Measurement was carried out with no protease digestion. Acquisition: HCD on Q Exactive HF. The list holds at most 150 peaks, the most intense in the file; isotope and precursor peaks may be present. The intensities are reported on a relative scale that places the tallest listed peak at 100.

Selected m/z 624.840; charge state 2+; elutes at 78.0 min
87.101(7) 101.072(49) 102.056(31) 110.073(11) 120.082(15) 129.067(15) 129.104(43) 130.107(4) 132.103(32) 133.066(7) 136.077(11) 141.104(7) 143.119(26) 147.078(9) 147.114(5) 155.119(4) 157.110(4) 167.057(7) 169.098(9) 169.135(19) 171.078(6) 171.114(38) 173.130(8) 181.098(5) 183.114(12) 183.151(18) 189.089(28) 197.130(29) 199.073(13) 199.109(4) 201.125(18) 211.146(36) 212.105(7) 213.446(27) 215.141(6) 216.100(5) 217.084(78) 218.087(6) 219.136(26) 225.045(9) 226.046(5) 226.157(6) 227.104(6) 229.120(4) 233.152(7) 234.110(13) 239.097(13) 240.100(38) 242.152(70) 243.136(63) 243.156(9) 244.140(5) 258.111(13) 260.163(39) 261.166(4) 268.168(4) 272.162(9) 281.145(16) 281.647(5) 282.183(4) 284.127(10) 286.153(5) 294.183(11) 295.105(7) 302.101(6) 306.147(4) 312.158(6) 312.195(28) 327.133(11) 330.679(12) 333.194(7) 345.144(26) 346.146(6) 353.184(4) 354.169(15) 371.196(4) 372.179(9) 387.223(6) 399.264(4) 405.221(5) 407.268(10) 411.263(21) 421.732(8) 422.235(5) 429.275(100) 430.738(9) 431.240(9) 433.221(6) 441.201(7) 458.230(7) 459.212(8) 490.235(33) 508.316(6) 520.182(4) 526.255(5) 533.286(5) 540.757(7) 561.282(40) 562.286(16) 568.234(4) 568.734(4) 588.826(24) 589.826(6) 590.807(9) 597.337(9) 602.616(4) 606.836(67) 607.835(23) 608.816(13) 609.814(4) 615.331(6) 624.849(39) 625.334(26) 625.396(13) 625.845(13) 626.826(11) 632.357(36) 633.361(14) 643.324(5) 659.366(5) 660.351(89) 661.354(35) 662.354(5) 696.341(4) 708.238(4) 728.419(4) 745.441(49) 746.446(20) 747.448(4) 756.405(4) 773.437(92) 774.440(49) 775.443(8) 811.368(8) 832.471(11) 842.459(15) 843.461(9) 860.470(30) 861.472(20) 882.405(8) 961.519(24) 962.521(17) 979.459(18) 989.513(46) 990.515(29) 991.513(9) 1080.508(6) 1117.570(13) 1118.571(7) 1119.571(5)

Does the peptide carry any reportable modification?
None to report.

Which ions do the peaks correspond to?
y1 +L at 132.103, y2 +Q at 260.163, b2 +RE at 286.153, b3 +F at 433.221, b4 +Q at 561.282, b5 +V at 660.351, b5++ at 330.679, b6 +I at 773.437, b6++ at 387.223, b7 +S at 860.470, b7++ at 430.738, b8 +E at 989.513, b9 +Q at 1117.570, y2-H2O at 242.152, y2-NH3 at 243.136, y3-H2O at 371.196, y3-NH3 at 372.179, y4-H2O at 458.230, y4-NH3 at 459.212, b5-NH3 at 643.324, b6-NH3 at 756.405, b7-H2O at 842.459, b7-H2O++ at 421.732, a4 at 533.286, a5 at 632.357, a6 at 745.441, a7 at 832.471, a8 at 961.519, internal-SEQ-H2O at 327.133, internal-SEQ at 345.144, imm Q at 101.072, imm E at 102.056, imm F at 120.082, y2-H2O M+1 at 243.156, y2-NH3 M+1 at 244.140, y2 M+1 at 261.166, internal-SEQ M+1 at 346.146, b7-H2O++ M+1 at 422.235, b7++ M+1 at 431.240, b4 M+1 at 562.286, a5 M+1 at 633.361, b5 M+1 at 661.354, b5 M+2 at 662.354, a6 M+1 at 746.446, a6 M+2 at 747.448, b6 M+1 at 774.440, b6 M+2 at 775.443, b7-H2O M+1 at 843.461, b7 M+1 at 861.472, a8 M+1 at 962.521, b8 M+1 at 990.515, b8 M+2 at 991.513, b9 M+1 at 1118.571, b9 M+2 at 1119.571

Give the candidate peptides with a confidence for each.
REFQVISEQL
How sure: 0.99
Competing matches: none

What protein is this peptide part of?
Vasculin (GPBP1, Q86WP2), residues 413 to 422.

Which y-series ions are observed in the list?
y1 and y2.